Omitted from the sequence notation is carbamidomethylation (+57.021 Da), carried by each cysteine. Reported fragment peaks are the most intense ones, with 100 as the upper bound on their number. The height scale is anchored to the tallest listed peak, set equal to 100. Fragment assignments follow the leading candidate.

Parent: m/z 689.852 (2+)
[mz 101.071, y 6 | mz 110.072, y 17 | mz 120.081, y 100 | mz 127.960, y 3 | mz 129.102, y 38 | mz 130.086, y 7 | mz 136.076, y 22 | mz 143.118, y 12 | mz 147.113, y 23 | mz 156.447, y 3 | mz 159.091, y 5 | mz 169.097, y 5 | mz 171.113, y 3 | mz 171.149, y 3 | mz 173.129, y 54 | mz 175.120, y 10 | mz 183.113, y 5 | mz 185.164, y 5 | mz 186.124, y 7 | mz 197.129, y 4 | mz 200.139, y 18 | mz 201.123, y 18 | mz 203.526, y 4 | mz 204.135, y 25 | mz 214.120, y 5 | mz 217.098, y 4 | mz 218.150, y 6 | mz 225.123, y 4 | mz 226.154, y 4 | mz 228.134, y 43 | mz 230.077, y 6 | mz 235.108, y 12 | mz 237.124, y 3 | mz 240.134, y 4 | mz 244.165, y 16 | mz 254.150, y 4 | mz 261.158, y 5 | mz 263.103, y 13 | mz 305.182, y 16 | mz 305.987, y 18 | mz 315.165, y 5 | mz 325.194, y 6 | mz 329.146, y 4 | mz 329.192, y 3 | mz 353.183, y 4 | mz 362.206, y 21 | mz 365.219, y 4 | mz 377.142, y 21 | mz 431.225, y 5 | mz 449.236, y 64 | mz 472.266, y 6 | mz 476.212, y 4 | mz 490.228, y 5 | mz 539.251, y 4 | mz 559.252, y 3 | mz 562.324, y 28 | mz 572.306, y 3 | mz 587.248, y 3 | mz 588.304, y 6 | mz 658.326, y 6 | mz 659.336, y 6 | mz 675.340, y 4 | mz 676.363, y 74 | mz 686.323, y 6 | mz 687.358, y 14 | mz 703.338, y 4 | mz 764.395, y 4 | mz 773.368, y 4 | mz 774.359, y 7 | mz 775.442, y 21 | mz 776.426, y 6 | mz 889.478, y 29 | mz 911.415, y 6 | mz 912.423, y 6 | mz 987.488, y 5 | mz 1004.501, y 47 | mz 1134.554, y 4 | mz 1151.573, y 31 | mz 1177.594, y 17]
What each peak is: imm F at 120.081, y1-H2O at 129.102, y1-NH3 at 130.086, internal GI-CO at 143.118, y1 at 147.113, internal GI at 171.113, internal IS-CO at 173.129, internal IS-H2O at 183.113, y2-H2O at 186.124, a3 at 200.139, internal IS at 201.123, y2 at 204.135, internal NV at 214.120, b3 at 228.134, internal DN at 230.077, internal FD-CO at 235.108, internal IF at 261.158, internal FD at 263.103, y3 at 305.182, internal NIS at 315.165, internal DNV at 329.146, y4 at 362.206, y5-H2O at 431.225, y5 at 449.236, internal FDNV at 476.212, b5 at 490.228, y6 at 562.324, b6-NH3 at 587.248, y7-NH3 at 659.336, y7 at 676.363, b7-NH3 at 686.323, b7 at 703.338, y8 at 775.442, y9 at 889.478, y10-NH3 at 987.488, y10 at 1004.501, y11-NH3 at 1134.554, y11 at 1151.573
Candidate: GGIFDNVNISGTGK (0.99)
PTMs: none; Theoretical neutral mass: 1377.6888 Da; Explained intensity: 73%; Backbone bonds with an ion: 11 of 13; Taxon: Clostridioides difficile

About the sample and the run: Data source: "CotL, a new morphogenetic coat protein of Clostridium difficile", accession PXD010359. The analysed material came from Clostridioides difficile 630. Sample details: strain: 630; material: spores; extract: total spore proteins, urea 8 M. The digest was prepared with trypsin. MS2 spectra: HCD, acquired on Q Exactive HF.